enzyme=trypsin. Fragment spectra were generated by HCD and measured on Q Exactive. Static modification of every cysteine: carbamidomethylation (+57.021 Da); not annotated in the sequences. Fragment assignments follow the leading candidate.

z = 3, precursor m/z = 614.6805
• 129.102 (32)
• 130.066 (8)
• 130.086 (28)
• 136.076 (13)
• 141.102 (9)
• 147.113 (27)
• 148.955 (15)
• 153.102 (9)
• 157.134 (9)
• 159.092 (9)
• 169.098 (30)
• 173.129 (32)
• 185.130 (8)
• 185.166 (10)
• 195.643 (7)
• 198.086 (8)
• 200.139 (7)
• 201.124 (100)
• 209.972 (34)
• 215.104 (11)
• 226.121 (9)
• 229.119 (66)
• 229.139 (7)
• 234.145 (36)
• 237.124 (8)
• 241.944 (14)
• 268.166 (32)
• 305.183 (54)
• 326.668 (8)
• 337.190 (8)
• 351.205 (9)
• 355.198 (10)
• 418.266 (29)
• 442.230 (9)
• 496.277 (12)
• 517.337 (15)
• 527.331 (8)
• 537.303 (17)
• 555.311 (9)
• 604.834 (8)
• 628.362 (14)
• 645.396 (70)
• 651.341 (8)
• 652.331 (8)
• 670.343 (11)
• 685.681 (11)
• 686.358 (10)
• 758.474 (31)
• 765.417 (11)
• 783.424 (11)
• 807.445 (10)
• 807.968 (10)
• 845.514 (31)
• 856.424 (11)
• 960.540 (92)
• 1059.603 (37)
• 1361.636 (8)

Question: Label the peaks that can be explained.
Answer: 147.113 y1 +K, 234.145 y2 +S, 305.183 y3 +A, 418.266 y4 +L, 517.337 y5 +V, 645.396 y6 +Q, 758.474 y7 +I, 845.514 y8 +S, 960.540 y9 +N(deam), 1059.603 y10 +V, 229.119 b2 +VE, 496.277 b5 +PAV, 670.343 b7 +SS, 783.424 b8 +I, 129.102 y1-H2O, 130.086 y1-NH3, 628.362 y6-NH3, 652.331 b7-H2O, 765.417 b8-H2O, 201.124 a2, 141.102 PA-CO internal, 157.134 LA-CO internal, 169.098 PA internal, 185.130 LA internal, 215.104 VN(deam) internal, 268.166 PAV internal, 355.198 PAVS internal, 442.230 PAVSS internal, 555.311 PAVSSI internal

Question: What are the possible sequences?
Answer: VEPAVSSIVN(deam)SIQVLASK
Est. probability: 0.99
Could also be: none

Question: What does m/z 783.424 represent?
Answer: The signal at m/z 783.424 corresponds to b8, namely the first 8 residues (VEPAVSSI), charge 1+.

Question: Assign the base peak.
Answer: Ion a2 is the peak at m/z 201.124: the first 2 residues (VE), charge 1+, minus CO.